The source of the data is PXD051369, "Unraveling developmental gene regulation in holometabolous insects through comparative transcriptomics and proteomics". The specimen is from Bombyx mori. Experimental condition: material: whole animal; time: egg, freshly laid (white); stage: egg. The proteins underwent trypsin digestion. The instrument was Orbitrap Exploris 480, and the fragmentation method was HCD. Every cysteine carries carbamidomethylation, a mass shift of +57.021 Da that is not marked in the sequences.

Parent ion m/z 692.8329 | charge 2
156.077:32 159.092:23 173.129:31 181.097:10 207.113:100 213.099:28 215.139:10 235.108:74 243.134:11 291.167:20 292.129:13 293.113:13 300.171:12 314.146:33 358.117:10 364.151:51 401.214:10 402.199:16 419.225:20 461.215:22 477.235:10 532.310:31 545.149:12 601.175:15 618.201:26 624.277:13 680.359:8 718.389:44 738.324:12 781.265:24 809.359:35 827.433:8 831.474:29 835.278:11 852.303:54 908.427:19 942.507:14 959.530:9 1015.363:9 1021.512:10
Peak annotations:
- y(1) +H, 156.08
- y(2) +G, 213.10
- y(3) +T, 314.15
- y(4) +F, 461.22
- y(5) +Y, 624.28
- y(6) +N, 738.32
- y(7) +A, 809.36
- y(8) +V, 908.43
- y(9) +L, 1021.51
- b(2) +AY, 235.11
- b(3) +E, 364.15
- b(4) +L, 477.24
- a(2), 207.11
- int. EL-CO, 215.14
- int. EL, 243.13
- int. YE, 293.11
Top hit: AYELVANYFTGH - 0.99
Calculated mass: 1383.6459 Da